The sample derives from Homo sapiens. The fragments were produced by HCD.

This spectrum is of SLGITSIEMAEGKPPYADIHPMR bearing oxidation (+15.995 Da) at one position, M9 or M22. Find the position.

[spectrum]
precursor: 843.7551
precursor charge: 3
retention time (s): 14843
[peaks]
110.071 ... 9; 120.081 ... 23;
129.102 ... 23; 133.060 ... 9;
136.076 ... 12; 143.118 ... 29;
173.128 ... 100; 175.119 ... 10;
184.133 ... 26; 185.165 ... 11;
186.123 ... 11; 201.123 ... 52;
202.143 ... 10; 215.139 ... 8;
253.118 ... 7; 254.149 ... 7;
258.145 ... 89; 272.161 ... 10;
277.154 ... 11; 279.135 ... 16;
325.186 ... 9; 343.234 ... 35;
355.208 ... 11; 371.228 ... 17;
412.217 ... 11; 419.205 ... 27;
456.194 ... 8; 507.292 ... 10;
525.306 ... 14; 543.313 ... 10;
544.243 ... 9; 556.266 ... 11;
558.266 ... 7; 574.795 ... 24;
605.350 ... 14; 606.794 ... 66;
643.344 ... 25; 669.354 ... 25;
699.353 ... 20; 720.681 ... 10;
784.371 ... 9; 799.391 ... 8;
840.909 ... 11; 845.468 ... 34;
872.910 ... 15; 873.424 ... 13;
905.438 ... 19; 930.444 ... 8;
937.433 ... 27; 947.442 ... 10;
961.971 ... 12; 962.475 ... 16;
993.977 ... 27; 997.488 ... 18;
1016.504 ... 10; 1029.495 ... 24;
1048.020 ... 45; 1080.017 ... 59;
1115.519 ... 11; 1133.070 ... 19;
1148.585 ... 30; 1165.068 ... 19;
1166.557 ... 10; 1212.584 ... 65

The site is M22: SLGITSIEMAEGKPPYADIHPM[+15.9949]R. The assignment to M22 agrees with y3 at 419.205, y10++ at 606.794 and y5 at 669.354, while the assignment to M9 does not.

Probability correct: 0.99
Peak assignments:
- 110.071: imm. H
- 136.076: imm. Y
- 173.128: a2
- 175.119: y1
- 186.123: int. GK
- 201.123: b2
- 215.139: int. IT
- 254.149: int. GIT-H2O
- 258.145: b3
- 272.161: int. GIT
- 343.234: a4
- 355.208: y3-CH4SO
- 371.228: b4
- 412.217: int. EGKP
- 419.205: y3
- 544.243: int. PPYAD
- 556.266: y4
- 558.266: y9++
- 574.795: y10-CH4SO++
- 605.350: y5-CH4SO
- 606.794: y10++
- 669.354: y5
- 699.353: y12++
- 784.371: y6
- 799.391: y14++
- 997.488: y18-CH4SO++
- 1029.495: y18++
- 1048.020: y19-CH4SO++
- 1080.017: y19++
- 1115.519: y9
- 1133.070: y21-CH4SO++
- 1148.585: y10-CH4SO
- 1165.068: y21++
- 1212.584: y10